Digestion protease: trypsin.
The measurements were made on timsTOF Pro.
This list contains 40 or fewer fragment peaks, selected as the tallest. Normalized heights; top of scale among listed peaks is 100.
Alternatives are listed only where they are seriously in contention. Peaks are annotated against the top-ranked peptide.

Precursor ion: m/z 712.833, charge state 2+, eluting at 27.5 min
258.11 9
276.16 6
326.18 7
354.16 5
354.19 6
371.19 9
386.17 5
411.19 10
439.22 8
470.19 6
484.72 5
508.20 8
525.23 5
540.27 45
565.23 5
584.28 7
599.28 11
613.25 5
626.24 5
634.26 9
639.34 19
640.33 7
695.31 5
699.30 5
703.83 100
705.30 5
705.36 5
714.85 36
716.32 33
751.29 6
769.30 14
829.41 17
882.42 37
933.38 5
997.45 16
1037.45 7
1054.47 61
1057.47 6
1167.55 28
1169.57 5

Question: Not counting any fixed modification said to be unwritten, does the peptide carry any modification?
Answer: Nope.

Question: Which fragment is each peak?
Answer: 258.11 -> b2 | 276.16 -> y2 | 354.16 -> b3-NH3 | 371.19 -> b3 | 411.19 -> b4-NH3 | 439.22 -> y3 | 525.23 -> b5-H2O | 540.27 -> y4 | 584.28 -> y10^2+ | 639.34 -> y5 | 703.83 -> prec-H2O^2+ | 769.30 -> b7-NH3 | 882.42 -> y7 | 997.45 -> y8 | 1037.45 -> y9-NH3 | 1054.47 -> y9 | 1167.55 -> y10

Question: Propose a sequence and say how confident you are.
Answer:
1. QEIGDNEVTYEK: confident

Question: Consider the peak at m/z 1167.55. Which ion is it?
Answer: m/z 1167.55 is labelled y10, which refers to the last 10 residues (IGDNEVTYEK), charge 1+.

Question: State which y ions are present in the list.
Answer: y2, y3, y4, y5, y7, y8, y9 and y10.

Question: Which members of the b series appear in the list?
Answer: b2 and b3.

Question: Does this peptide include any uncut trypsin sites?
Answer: None present.